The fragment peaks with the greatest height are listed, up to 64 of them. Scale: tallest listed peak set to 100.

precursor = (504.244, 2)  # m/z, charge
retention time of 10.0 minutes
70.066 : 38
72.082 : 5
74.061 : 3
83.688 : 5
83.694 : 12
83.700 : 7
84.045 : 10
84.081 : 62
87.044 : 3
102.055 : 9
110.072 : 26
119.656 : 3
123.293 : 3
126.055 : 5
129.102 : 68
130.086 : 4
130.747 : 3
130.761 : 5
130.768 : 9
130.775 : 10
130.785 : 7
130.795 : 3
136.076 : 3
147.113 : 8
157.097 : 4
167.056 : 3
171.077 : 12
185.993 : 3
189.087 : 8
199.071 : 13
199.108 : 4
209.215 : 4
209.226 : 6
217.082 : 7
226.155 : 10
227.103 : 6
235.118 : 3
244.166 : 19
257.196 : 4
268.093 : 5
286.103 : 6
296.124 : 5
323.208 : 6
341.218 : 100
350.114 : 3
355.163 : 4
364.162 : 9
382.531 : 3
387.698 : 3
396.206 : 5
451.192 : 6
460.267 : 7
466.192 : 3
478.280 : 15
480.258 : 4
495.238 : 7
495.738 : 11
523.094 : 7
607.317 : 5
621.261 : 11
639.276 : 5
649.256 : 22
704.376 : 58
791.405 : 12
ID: ESSPEHPPK (almost certain)
Elemental formula: C43H66N12O16; Calculated monoisotopic mass: 1006.4720 Da; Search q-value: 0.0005; Source protein: Serine/arginine repetitive matrix protein 2 (SRRM2, Q9UQ35); Position in protein: 1656-1664; Observed mass: 1006.473 Da; Residues whose order the peaks leave open: E1-S2
Assigned peaks:
147.11 y1 +K
244.17 y2 +P
341.22 y3 +P
478.28 y4 +H
607.32 y5 +E
704.38 y6 +P
791.41 y7 +S
396.21 y7^2
217.08 b2 +ES
129.10 y1-H2O
130.09 y1-NH3
226.16 y2-H2O
323.21 y3-H2O
460.27 y4-H2O
199.07 b2-H2O
286.10 b3-H2O
649.26 b6-H2O
102.06 a1
189.09 a2
495.24 precursor-H2O^2
199.11 PE-CO internal
227.10 PE internal
235.12 HP internal
364.16 PEH internal
451.19 SPEH internal
70.07 imm. P
84.05 imm. E-H2O
84.08 imm. K-NH3
110.07 imm. H

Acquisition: The sample material stems from Homo sapiens. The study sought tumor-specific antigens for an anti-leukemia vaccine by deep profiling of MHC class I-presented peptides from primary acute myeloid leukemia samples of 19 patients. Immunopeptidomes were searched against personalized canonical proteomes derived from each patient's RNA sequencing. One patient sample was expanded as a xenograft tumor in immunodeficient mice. Conditions of this sample: material: leukemic blasts; clinical group: acute myeloid leukemia; extract: MHC class I peptides. Note that the peptides were measured with no protease digestion. Note that the instrument was Q Exactive HF.